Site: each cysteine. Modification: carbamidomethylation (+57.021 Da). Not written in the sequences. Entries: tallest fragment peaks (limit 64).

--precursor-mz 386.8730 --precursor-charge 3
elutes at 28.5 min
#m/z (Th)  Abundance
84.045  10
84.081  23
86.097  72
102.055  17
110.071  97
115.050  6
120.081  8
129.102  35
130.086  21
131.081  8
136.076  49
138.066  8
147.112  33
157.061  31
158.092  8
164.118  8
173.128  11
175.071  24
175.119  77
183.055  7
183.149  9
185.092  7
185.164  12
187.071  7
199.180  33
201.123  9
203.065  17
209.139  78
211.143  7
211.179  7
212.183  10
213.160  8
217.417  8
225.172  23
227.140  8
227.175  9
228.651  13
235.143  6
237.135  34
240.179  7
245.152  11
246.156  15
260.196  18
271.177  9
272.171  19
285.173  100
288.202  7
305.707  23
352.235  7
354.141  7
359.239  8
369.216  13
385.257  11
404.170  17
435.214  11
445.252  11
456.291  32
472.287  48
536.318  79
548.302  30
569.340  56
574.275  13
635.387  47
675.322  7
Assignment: RSCLGEPLAR
Conf.: 0.99
Theoretical neutral mass: 1157.5975 Da
Matched intensity: 20%
Backbone bonds with an ion: 6 of 9
Measured neutral mass: 1157.597 Da
Order not fixed by the main ion series: R1-C3, L4-G5
Matched peaks: [(175.119, "y1"), (86.097, "Imm-L/I"), (456.291, "y4"), (404.170, "b3"), (102.055, "Imm-E"), (246.156, "y2"), (574.275, "b5"), (369.216, "y7-H2O++"), (228.651, "y4++"), (84.045, "Imm-E-H2O"), (158.092, "y1-NH3"), (359.239, "y3")]

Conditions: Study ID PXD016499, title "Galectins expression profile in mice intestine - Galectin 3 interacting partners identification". Source organism: Mus musculus. Enzyme: trypsin. How were the ions fragmented? By HCD.